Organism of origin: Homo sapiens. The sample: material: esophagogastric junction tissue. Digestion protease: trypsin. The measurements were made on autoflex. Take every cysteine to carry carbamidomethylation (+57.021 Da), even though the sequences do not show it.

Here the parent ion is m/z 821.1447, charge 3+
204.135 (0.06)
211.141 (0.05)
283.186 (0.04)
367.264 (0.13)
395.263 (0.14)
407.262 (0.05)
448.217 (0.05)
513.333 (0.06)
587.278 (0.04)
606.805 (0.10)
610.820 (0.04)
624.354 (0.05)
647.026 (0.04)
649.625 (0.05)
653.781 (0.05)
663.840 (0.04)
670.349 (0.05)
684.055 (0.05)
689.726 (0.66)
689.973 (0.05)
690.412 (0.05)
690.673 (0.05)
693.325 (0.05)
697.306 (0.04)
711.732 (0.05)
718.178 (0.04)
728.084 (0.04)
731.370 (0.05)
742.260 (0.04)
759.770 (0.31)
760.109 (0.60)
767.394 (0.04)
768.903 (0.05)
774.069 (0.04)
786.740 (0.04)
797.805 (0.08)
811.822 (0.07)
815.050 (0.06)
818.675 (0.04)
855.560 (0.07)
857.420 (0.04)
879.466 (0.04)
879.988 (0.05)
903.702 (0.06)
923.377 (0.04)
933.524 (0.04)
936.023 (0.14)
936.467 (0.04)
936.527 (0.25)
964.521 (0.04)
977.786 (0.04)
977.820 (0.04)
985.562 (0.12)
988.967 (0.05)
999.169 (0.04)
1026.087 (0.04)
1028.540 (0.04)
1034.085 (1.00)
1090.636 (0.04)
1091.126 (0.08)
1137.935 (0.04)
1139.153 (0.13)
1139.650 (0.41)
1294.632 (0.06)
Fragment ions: y2 = 204.135; b4 = 395.263; internal PIPV = 407.262; y5 = 513.333; y12-18^2 = 690.412; y20^3 = 759.770; y20^3+i = 760.109; y8 = 855.560; y16^2 = 936.023; y16^2+i = 936.527; y17^2 = 985.562; y18^2 = 1034.085; y19^2 = 1090.636; y20^2 = 1139.153
Proposed peptide: ALPIPVICVTYEHLITKPVLGK
Conf.: high
Other contenders: none
PTMs: only the fixed ones
Elemental formula: C116H193N27O29S
Calculated monoisotopic mass: 2460.4178 Da
Precursor mass error: -2.3 ppm
Share of listed intensity explained: 47%
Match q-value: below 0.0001
Source protein: Bifunctional glutamate/proline--tRNA ligase (EPRS1, P07814)
Precursor neutral mass: 2460.412 Da
Peptide ends: one end was not made by the enzyme
Residues the ladder does not order: A1-L2, I7-L14, I15-K17, P18-L20, G21-K22